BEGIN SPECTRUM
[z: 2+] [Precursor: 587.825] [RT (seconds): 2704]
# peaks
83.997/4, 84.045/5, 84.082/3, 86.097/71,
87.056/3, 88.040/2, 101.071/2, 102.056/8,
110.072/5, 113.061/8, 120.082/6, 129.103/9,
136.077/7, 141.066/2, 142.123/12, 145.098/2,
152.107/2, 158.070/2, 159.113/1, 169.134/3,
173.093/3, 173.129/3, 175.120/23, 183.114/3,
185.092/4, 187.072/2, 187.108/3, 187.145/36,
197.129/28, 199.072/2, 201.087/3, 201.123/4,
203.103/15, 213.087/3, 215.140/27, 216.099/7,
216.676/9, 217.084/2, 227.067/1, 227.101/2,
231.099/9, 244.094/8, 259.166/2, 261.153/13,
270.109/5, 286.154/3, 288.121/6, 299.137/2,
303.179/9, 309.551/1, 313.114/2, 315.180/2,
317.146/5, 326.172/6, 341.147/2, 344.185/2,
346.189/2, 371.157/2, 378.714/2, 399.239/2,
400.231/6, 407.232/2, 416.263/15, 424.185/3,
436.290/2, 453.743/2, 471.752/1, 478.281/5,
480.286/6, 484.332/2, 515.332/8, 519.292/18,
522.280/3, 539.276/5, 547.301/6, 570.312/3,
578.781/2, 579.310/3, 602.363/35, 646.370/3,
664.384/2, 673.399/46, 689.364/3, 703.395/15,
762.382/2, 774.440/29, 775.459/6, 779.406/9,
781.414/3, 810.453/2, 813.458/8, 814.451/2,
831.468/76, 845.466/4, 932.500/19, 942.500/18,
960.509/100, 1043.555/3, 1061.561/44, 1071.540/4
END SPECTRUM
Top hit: ITEGTASVLQR (confidence 0.99)
Modified residues: none; Formula: C49H87N15O18; Intensity explained: 71%; Bonds covered: 10 of 10; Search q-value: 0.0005; Source protein: cAMP-dependent protein kinase type I-beta regulatory subunit (PRKAR1B, P31321); Location: 295-305; Taxon: Homo sapiens; Precursor neutral mass: 1173.635 Da; Order not shown by the fragments: none
Identified fragments: {"84.05": "E-H2O immonium", "86.10": "L/I immonium", "101.07": "Q immonium", "102.06": "E immonium", "145.10": "internal TA-CO", "159.11": "internal SV-CO", "173.09": "internal TA", "175.12": "y1", "187.07": "internal EG", "187.11": "internal SV", "187.15": "a2", "197.13": "b2-H2O", "203.10": "internal TE-CO", "213.09": "internal TE-H2O", "215.14": "b2", "231.10": "internal TE", "270.11": "internal TEG-H2O", "286.15": "y2-NH3", "288.12": "internal TEG", "303.18": "y2", "317.15": "internal GTAS", "326.17": "b3-H2O", "344.19": "b3", "399.24": "y3-NH3", "407.23": "y8-H2O++", "416.26": "y3", "471.75": "y9-H2O++", "515.33": "y4", "522.28": "y10-H2O++", "579.31": "prec-NH3++", "602.36": "y5", "673.40": "y6", "774.44": "y7", "813.46": "y8-H2O", "814.45": "y8-NH3", "831.47": "y8", "942.50": "y9-H2O", "960.51": "y9", "1043.56": "y10-H2O", "1061.56": "y10"}

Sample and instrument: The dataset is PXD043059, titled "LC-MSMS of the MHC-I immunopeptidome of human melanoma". Sample from Homo sapiens. Experimental condition: extract: MHC class I immunoprecipitated peptides. Protease: none. Source instrument: orbitrap.